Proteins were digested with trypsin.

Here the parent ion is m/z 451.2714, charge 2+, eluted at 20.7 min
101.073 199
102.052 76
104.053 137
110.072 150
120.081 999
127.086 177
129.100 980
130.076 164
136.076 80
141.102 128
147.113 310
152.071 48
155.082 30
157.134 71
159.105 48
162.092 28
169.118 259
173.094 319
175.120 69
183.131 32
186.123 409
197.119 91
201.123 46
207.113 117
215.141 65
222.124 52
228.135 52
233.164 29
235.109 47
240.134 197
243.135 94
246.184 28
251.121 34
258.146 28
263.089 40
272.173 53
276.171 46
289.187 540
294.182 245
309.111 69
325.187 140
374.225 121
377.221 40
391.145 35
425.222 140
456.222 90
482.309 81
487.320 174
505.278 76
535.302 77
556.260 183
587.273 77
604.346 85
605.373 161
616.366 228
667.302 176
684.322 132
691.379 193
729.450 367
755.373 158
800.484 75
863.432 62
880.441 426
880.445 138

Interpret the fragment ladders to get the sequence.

The neutral mass is 900.528 Da for the 2+ precursor at m/z 451.2714.

y series, read from the C-terminus, starting from water plus a proton (19.018):
y1 147.113: +128.095 = K
y2 246.184: +99.071 = V
y? 487.320: +241.136 = possibly L/I + Q (order not shown)
y? 616.366: +129.046 = E
y? 729.450: +113.084 = L/I
y? 800.484: +71.034 = A
Whole peptide (MH+) minus the last y ion: 101.05 = T

Together the steps give TALE[gap 241.136]VK, with each open stretch written as its mass. Any L could be I.

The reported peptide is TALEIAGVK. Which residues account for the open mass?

241.136: IAG, 241.143 by calculation
The peptide's calculated mass is 900.528 Da.

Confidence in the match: almost certain, 99%
What each peak is: y1 at 147.113, y2 at 246.184, y5 at 487.320, y6 at 616.366, y7 at 729.450, y8 at 800.484, b2 at 173.094, y1-H2O at 129.100, b2-H2O at 155.082